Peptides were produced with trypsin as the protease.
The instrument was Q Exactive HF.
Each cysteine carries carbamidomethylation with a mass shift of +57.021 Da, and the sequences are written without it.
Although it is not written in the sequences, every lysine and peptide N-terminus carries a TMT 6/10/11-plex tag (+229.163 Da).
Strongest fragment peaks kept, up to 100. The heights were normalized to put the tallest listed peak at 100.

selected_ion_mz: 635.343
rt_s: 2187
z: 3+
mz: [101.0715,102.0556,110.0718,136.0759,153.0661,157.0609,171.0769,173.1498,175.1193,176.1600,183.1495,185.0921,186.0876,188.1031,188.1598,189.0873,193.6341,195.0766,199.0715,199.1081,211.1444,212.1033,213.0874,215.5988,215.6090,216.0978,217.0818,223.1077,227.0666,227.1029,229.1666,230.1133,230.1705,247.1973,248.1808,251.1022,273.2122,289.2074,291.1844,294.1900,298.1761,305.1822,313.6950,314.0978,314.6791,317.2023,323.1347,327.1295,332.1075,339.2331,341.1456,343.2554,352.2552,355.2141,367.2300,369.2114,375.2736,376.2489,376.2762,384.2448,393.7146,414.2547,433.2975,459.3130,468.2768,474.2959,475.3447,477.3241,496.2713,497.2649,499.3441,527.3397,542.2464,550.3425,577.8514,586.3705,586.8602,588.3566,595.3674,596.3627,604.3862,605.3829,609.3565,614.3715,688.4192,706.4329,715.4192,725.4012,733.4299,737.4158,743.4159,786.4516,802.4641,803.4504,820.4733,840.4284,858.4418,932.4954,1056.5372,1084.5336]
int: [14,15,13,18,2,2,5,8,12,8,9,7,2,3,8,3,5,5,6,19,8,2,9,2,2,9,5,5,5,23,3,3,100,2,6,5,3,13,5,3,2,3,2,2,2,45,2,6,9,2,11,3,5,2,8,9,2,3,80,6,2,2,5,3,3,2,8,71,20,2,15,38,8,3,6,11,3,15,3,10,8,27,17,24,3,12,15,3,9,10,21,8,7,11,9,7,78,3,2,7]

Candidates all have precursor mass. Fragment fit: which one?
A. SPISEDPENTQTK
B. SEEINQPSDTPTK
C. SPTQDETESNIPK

Answer: A
b and y ions that find a matching peak: 12 for A, 3 for B and 3 for C.

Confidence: confident
Assignments:
Imm-Q: 101.0715
Imm-E: 102.0556
int. PI-CO: 183.1495
int. DP-CO: 185.0921
int. NT-CO: 188.1031
int. SE-CO: 189.0873
int. SE-H2O: 199.0715
int. PE-CO: 199.1081
int. PI: 211.1444
int. TQ-H2O: 212.1033
int. DP: 213.0874
int. NT: 216.0978
int. SE: 217.0818
int. PE: 227.1029
int. TQ: 230.1133
whole tag: 230.1705
a1: 289.2074
y3-H2O(2+): 294.1900
int. PIS: 298.1761
int. SED-H2O: 314.0978
b1: 317.2023
int. PEN-H2O: 323.1347
int. SED: 332.1075
int. PEN: 341.1456
y1: 376.2762
b2: 414.2547
y2-H2O: 459.3130
y2: 477.3241
a3: 499.3441
b3: 527.3397
int. PISED: 542.2464
y3-NH3: 588.3566
b4-H2O: 596.3627
y3: 605.3829
b4: 614.3715
y4-H2O: 688.4192
y4: 706.4329
a5: 715.4192
b5-H2O: 725.4012
b5: 743.4159
y5-H2O: 802.4641
y5-NH3: 803.4504
y5: 820.4733
b6-H2O: 840.4284
b6: 858.4418
y6-NH3: 932.4954
a8: 1056.5372
b8: 1084.5336